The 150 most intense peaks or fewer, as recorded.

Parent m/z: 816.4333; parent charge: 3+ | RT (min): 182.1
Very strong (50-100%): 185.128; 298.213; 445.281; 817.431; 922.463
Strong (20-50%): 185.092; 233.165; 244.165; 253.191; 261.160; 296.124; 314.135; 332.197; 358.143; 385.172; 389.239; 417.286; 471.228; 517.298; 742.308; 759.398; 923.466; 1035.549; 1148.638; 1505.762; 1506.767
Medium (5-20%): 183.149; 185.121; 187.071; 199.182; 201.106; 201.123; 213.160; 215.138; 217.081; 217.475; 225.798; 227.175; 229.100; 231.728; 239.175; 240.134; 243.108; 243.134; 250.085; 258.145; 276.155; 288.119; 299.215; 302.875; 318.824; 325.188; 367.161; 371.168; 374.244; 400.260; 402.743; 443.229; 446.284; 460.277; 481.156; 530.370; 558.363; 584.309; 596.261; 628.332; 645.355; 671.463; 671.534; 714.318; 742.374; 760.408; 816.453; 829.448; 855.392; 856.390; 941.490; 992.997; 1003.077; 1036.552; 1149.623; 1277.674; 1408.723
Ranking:
- ALLFIPSEAPMELLYNQGALEK 99%
Monoisotopic mass: 2446.2818 Da
Bond coverage: 16 of 21
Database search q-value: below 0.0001
Taxon: Chlorobaculum tepidum
Observed mass: 2446.278 Da
Stretches of unproven order: A1-L2, P6-A9, E21-K22
Peak annotations:
internal-PS: 185.092
b2: 185.128
internal-LL-28: 199.182
internal-PM-28: 201.106
internal-EL-28: 215.138
internal-SE: 217.081
internal-LL: 227.175
internal-PM: 229.100
internal-LF-28: 233.165
internal-NQ: 243.108
internal-EL: 243.134
y2-18: 258.145
internal-LF: 261.160
y2: 276.155
internal-SEA: 288.119
internal-PSE-18: 296.124
b3: 298.213
b3 isotope: 299.215
internal-PSE: 314.135
internal-PME: 358.143
internal-NQGA: 371.168
internal-LLF: 374.244
internal-PSEA: 385.172
y3: 389.239
a4: 417.286
b4: 445.281
b4 isotope: 446.284
y4: 460.277
internal-PMEL: 471.228
y5: 517.298
a5: 530.370
b5: 558.363
internal-PMELL: 584.309
y6-17: 628.332
y6: 645.355
y7-17: 742.374
y7: 759.398
y7 isotope: 760.408
y8: 922.463
y8 isotope: 923.466
y18-18^2+: 992.997
y9: 1035.549
y9 isotope: 1036.552
y10: 1148.638
y11: 1277.674
y12: 1408.723
y13: 1505.762
y13 isotope: 1506.767

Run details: The sample was prepared from Chlorobaculum tepidum TLS. The sample: material: whole cell lysate; time: 40 hours post incubation. Proteolysis was carried out with trypsin. Method used for fragmentation: HCD.